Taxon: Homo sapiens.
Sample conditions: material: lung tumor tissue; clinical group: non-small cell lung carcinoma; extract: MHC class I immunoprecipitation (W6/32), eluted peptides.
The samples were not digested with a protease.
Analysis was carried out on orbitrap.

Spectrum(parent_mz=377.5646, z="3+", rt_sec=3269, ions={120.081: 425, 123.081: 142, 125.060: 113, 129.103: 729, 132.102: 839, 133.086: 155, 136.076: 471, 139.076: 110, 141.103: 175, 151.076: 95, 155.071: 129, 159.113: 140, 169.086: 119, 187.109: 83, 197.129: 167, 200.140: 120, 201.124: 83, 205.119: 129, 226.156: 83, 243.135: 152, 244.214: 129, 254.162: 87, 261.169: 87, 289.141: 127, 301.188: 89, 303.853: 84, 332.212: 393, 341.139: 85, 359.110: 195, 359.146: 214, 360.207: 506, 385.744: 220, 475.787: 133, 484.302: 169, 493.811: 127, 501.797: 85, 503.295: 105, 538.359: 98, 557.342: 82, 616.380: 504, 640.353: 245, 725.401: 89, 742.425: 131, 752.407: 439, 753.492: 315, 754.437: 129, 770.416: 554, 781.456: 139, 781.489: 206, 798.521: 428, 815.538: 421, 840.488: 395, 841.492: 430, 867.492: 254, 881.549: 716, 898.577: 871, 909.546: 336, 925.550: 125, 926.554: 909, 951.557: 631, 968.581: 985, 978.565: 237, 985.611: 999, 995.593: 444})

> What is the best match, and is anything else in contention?
KPRRLFQSV, probability 0.99

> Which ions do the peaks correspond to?
120.081 is imm(F), 187.109 is y2-18, 205.119 is y2, 226.156 is b2, 261.169 is b4-17^2, 501.797 is y8^2, 538.359 is b4, 781.489 is b6-17, 909.546 is b7-17, 995.593 is b8-18

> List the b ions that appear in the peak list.
b2 and b4.

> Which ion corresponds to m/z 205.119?
The peak at m/z 205.119 is assigned to y2, which represents the last 2 residues (SV), charge 1+.

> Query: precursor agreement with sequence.
The calculated m/z comes out at 377.5646, for an error of 0.0 ppm.

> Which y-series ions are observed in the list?
y2 and y8.